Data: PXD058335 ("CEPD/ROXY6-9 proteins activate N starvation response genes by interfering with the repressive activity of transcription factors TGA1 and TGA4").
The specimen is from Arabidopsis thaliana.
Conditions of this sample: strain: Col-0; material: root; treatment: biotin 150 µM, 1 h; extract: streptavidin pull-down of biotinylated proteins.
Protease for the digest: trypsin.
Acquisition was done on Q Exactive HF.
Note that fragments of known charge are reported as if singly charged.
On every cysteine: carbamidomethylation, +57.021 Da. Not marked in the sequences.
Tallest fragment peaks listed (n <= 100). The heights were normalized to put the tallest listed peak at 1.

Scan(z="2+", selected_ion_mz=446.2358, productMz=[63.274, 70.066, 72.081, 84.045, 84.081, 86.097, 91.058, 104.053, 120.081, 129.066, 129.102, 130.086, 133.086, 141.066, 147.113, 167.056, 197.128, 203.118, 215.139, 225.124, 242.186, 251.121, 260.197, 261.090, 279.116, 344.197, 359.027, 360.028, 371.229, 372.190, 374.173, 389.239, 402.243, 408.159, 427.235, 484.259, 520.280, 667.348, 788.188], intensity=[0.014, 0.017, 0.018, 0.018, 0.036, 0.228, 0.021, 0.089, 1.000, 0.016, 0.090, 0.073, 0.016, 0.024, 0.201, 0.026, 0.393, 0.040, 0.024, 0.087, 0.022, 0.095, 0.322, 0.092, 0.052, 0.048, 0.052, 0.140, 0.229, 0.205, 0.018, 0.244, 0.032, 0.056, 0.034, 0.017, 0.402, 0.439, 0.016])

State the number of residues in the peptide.
7 residues.

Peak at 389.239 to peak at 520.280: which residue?
Gap: 131.041 | Match: methionine (M) | Residue mass: 131.040

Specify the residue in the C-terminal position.
Lysine [K].

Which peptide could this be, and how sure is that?
[Gln->pyro-Glu]-QLFMELK
Chance of being right: 0.99

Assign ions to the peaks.
- 84.045: a1
- 84.081: imm K-NH3
- 86.097: imm L/I
- 104.053: imm M
- 120.081: imm F
- 129.102: y1-H2O
- 130.086: y1-NH3
- 147.113: y1
- 197.128: a2
- 225.124: b2
- 242.186: y2-H2O
- 251.121: internal FM-CO
- 260.197: y2
- 261.090: internal ME
- 279.116: internal FM
- 344.197: a3
- 371.229: y3-H2O
- 372.190: b3
- 374.173: internal MEL
- 389.239: y3
- 408.159: internal FME
- 520.280: y4
- 667.348: y5

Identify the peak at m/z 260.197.
The annotation at m/z 260.197 is y2, which stands for the last 2 residues (LK), charge 1+.

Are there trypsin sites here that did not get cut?
No missed sites.

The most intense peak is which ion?
The ion at m/z 120.081 is imm F, corresponding to the immonium ion of phenylalanine.

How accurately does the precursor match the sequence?
Error -0.1 ppm vs. calculated m/z 446.2359.